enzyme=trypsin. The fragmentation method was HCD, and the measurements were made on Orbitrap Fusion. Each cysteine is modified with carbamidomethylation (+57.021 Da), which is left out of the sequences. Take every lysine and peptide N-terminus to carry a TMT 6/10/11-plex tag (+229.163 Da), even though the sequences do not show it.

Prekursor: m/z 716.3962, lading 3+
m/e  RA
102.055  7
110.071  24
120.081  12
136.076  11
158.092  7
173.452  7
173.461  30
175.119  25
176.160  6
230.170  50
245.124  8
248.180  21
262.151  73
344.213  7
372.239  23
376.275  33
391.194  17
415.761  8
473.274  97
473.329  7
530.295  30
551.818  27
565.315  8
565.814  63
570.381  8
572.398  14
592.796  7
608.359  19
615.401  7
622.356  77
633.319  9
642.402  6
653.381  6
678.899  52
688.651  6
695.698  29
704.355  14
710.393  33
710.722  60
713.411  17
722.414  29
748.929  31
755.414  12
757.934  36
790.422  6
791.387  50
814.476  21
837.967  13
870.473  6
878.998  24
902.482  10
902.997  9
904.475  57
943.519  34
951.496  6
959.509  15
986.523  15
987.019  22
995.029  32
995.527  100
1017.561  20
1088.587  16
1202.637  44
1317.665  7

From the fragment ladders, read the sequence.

With a charge of 3+, the precursor at m/z 716.3962 amounts to 2146.167 Da as a neutral molecule.

The y-ion series, read from the C-terminus, with a start of 19.018 (water plus a proton):
y1 175.119: +156.101 = R
y2 262.151: +87.032 = S
y3 391.194: +129.043 = E
y5 633.319: +242.125 = maybe E + L/I; order not shown
y6 704.355: +71.036 = A
y7 791.387: +87.032 = S
y8 904.475: +113.088 = L/I
y9 1017.561: +113.086 = L/I
y10 1088.587: +71.026 = A
y11 1202.637: +114.050 = N
y12 1317.665: +115.028 = D
Intact peptide (MH+) less the final y ion: 829.51 = an unassigned stretch

From these steps alone: {829.51}DNALLSA{242.125}ESR. L stands for leucine or isoleucine, which have the same mass.

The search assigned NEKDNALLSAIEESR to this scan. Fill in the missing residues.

The gap of 829.51 is [TMT6plex]-NEK[TMT6plex], calculated 829.506.
The gap of 242.125 is IE, calculated 242.127.
Its calculated mass is 2146.164 Da, and the precursor gives 2146.167.

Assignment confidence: 99%
Fragment assignments: Imm-E 102.055, y1-NH3 158.092, y1 175.119, cleaved tag 230.170, y2-NH3 245.124, y2 262.151, b1 344.213, y3 391.194, b3^2 415.761, b4^2 473.274, b5^2 530.295, b6^2 565.814, b7^2 622.356, y5 633.319, b8^2 678.899, y6 704.355, p-H2O^3 710.393, p-NH3^3 710.722, b9-H2O^2 713.411, b9^2 722.414, b10-H2O^2 748.929, b10^2 757.934, y7 791.387, b11^2 814.476, y13^2 837.967, b12^2 878.998, y14^2 902.482, y8 904.475, b13^2 943.519, y9 1017.561, y10 1088.587, y11 1202.637, y12 1317.665